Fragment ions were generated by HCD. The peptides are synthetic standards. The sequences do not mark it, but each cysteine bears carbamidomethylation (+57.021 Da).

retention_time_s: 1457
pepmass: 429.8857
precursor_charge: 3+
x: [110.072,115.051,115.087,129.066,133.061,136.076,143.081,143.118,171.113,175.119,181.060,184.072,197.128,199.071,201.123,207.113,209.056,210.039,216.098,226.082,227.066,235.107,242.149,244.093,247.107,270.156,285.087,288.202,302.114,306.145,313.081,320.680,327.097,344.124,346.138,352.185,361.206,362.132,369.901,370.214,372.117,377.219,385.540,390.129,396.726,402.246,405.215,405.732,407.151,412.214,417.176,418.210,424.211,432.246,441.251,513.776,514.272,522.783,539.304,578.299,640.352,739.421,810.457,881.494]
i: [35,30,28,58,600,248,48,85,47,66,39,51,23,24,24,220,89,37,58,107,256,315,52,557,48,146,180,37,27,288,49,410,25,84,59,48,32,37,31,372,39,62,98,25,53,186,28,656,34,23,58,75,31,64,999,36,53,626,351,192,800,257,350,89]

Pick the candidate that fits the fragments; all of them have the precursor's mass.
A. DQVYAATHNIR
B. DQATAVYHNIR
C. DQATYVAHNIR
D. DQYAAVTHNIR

Option D.

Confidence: near certain
What each peak is:
| m/z | ion |
|---|---|
| 175.119 | y1 |
| 288.202 | y2 |
| 402.246 | y3 |
| 539.304 | y4 |
| 270.156 | y4^2 |
| 640.352 | y5 |
| 320.680 | y5^2 |
| 739.421 | y6 |
| 370.214 | y6^2 |
| 810.457 | y7 |
| 405.732 | y7^2 |
| 881.494 | y8 |
| 441.251 | y8^2 |
| 522.783 | y9^2 |
| 244.093 | b2 |
| 361.206 | y6-H2O^2 |
| 396.726 | y7-H2O^2 |
| 432.246 | y8-H2O^2 |
| 513.776 | y9-H2O^2 |
| 514.272 | y9-NH3^2 |
| 578.299 | y10-NH3^2 |
| 226.082 | b2-H2O |
| 227.066 | b2-NH3 |
| 390.129 | b3-NH3 |
| 216.098 | a2 |
| 424.211 | prec-NH3^3 |
| 115.087 | int. AA-CO |
| 143.081 | int. AA |
| 143.118 | int. AV-CO |
| 171.113 | int. AV |
| 201.123 | int. VT |
| 207.113 | int. YA-CO |
| 235.107 | int. YA |
| 242.149 | int. AAV |
| 306.145 | int. YAA |
| 405.215 | int. YAAV |
| 110.072 | immonium H |
| 136.076 | immonium Y |